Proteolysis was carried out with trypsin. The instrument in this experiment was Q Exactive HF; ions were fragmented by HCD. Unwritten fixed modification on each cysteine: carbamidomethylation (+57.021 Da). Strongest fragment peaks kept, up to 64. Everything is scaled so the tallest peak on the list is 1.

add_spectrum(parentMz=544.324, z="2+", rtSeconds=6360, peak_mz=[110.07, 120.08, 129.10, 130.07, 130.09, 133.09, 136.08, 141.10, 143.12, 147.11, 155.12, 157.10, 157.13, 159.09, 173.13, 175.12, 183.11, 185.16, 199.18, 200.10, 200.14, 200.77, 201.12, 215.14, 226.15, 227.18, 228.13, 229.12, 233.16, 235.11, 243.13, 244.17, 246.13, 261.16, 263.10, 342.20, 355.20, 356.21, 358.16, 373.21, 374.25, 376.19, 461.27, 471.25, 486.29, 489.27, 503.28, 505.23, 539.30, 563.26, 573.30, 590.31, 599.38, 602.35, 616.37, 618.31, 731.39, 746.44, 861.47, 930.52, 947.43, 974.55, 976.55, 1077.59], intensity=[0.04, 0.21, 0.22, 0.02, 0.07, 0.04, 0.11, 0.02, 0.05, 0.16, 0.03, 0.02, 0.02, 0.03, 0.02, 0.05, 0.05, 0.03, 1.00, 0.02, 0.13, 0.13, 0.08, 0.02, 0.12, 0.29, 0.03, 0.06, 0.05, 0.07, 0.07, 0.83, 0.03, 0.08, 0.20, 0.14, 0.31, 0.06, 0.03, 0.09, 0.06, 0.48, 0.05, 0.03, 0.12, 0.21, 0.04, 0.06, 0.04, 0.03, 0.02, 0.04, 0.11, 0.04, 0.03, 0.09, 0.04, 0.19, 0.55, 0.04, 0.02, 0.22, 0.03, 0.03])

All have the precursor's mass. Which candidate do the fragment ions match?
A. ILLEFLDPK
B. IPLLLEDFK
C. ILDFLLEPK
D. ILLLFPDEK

C
Match counts for b and y ions: 6 for A, 2 for B, 12 for C and 4 for D.

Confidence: confident, 99%
Identified fragments:
a2: 199.18
y2: 244.17
y7: 861.47
int LDF: 376.19
y3-H2O: 355.20
b2: 227.18
y1-H2O: 129.10
y8: 974.55
b4: 489.27
immonium F: 120.08
int DF: 263.10
y6: 746.44
y1: 147.11
b3: 342.20
y2-H2O: 226.15
y4: 486.29
y5: 599.38
y3: 373.21
int FL: 261.16
int LD-CO: 201.12
int LE: 243.13
int DF-CO: 235.11
y1-NH3: 130.09
int LD: 229.12
int FL-CO: 233.16
a4: 461.27
b5: 602.35
int LE-CO: 215.14